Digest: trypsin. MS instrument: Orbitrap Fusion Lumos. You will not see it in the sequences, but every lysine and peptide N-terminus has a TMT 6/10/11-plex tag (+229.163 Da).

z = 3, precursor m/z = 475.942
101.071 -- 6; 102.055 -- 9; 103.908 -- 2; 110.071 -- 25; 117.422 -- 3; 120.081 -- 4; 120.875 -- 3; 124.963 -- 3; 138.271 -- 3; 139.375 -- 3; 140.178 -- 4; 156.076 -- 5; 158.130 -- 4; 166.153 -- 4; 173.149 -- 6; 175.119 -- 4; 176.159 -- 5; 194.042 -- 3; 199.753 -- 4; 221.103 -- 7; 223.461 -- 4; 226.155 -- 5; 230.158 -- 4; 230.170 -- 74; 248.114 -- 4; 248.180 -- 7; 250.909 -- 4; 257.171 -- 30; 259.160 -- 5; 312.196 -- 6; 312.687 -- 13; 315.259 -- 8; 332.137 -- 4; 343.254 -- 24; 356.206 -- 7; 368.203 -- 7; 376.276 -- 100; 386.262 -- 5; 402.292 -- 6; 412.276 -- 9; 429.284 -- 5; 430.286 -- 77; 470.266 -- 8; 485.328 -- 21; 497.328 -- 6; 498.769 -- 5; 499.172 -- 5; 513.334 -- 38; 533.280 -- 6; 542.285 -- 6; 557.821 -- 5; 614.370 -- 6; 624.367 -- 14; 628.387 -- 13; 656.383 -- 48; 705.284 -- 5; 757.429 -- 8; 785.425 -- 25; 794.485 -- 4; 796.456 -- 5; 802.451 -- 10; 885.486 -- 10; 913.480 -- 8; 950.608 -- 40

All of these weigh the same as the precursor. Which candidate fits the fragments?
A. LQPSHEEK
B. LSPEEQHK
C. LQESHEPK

B (LSPEEQHK). In terms of matched b and y ions, the counts are 3 for A, 10 for B and 3 for C.

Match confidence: confident, 99%
Marked peaks: 101.07: Imm-Q | 102.06: Imm-E | 110.07: Imm-H | 230.17: tag ion | 257.17: y2(2+) | 312.69: y3-NH3(2+) | 315.26: a1 | 343.25: b1 | 376.28: y1 | 402.29: a2 | 412.28: b2-H2O | 430.29: b2 | 470.27: p-NH3(3+) | 498.77: y6(2+) | 513.33: y2 | 533.28: y7-H2O(2+) | 542.29: y7(2+) | 624.37: y3-NH3 | 628.39: a4 | 656.38: b4 | 757.43: a5 | 785.43: b5 | 885.49: a6 | 913.48: b6